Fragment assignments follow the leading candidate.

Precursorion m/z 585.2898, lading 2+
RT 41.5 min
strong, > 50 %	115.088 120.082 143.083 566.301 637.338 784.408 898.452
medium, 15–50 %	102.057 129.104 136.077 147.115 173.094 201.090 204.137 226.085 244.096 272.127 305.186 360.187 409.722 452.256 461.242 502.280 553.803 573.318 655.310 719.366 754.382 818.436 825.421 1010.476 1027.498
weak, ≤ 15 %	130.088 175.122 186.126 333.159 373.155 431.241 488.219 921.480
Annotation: 147.115 = y1, 204.137 = y2, 305.186 = y3, 452.256 = y4, 566.301 = y5, 637.338 = y6, 784.408 = y7, 898.452 = y8, 1027.498 = y9, 143.083 = b2, 272.127 = b3, 129.104 = y1-H2O, 130.088 = y1-NH3, 186.126 = y2-H2O, 1010.476 = y9-NH3, 115.088 = a2, 173.094 = int(AE-CO), 201.090 = int(AE), 226.085 = int(EN-H2O), 244.096 = int(EN), 333.159 = int(NFA), 102.057 = imm E, 120.082 = imm F
Matches: {"AAENFANFTGK": "confident"}
Modifications: none; Monoisotopic mass: 1168.5513 Da; Error: +11.8 ppm; Share of listed intensity explained: 72%; Cleavages seen: 9 of 10; Observed mass: 1168.565 Da; Order taken from the database: none

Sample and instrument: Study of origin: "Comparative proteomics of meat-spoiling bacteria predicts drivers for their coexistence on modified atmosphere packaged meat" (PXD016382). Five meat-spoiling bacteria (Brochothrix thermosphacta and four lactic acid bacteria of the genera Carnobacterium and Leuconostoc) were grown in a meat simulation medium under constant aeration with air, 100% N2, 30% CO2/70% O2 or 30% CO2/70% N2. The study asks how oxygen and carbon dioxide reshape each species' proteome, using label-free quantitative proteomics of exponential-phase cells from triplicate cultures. Sample details: material: bacterial cells; medium: meat simulation medium; time: exponential growth phase. Protease: trypsin. Note that the data were acquired on Q Exactive HF-X with HCD fragmentation.